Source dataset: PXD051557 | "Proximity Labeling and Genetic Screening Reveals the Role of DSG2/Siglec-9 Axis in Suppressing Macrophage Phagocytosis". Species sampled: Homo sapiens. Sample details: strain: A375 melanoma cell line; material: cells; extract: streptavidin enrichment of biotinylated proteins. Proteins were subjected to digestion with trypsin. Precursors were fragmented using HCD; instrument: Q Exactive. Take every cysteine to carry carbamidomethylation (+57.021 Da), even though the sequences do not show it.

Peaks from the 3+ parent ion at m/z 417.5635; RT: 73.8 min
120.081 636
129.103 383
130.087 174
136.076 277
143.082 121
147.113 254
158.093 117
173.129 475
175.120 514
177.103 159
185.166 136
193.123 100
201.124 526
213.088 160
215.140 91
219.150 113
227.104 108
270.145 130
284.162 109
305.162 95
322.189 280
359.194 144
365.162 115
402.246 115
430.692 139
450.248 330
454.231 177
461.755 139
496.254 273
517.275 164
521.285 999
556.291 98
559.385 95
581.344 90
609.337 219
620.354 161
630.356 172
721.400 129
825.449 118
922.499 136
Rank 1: VTSLETVAQFR (confident)
Molecular formula: C55H91N15O18
Theoretical neutral mass: 1249.6667 Da
Error: +1.6 ppm
Share of listed intensity explained: 52%
Backbone bonds with an ion: 7 of 10
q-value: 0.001
Protein match: Ubiquitin carboxyl-terminal hydrolase 42 (USP42, Q9H9J4)
Residues: 1261-1271
Taxon: Homo sapiens
Order not shown by the fragments: V1-T2, S3-E5
Peak annotations:
175.120 → y1 +R
322.189 → y2 +F
450.248 → y3 +Q
521.285 → y4 +A
620.354 → y5 +V
721.400 → y6 +T
201.124 → b2 +VT
158.093 → y1-NH3
305.162 → y2-NH3
517.275 → y9-NH3^2
270.145 → b3-H2O
173.129 → a2
120.081 → imm. F